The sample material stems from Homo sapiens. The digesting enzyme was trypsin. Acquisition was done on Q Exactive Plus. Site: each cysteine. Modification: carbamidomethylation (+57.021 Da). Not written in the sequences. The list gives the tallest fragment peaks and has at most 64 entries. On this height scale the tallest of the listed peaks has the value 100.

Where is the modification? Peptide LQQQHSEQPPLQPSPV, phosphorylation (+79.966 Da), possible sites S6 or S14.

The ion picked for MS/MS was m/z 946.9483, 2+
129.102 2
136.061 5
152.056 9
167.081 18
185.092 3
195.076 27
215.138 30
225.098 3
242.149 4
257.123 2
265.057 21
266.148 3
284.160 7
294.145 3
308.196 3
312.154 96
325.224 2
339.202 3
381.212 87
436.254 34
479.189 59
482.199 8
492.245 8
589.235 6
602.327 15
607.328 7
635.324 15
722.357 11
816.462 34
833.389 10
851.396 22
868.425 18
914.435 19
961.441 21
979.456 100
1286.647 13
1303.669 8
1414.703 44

Modified at S14: LQQQHSEQPPLQPS(ph)PV. The ions y_4 at 479.189, b_8 at 979.456 and b_12 at 1414.703 fit S14 and not S6.

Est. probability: 99%
Labelled peaks: y_2 215.138; internal HS 225.098; b_2 242.149; internal QQ 257.123; internal PS(ph) 265.057; y_3-H3PO4 284.160; internal PPL 308.196; internal PLQ 339.202; y_4-H3PO4 381.212; internal QPPL 436.254; y_4 479.189; internal QHSE 482.199; y_5-H2O 589.235; a_5 607.328; b_5 635.324; b_6 722.357; y_8-H3PO4 816.462; b_7-H2O 833.389; b_7 851.396; y_8 914.435; b_8-H2O 961.441; b_8 979.456; b_11 1286.647; b_12 1414.703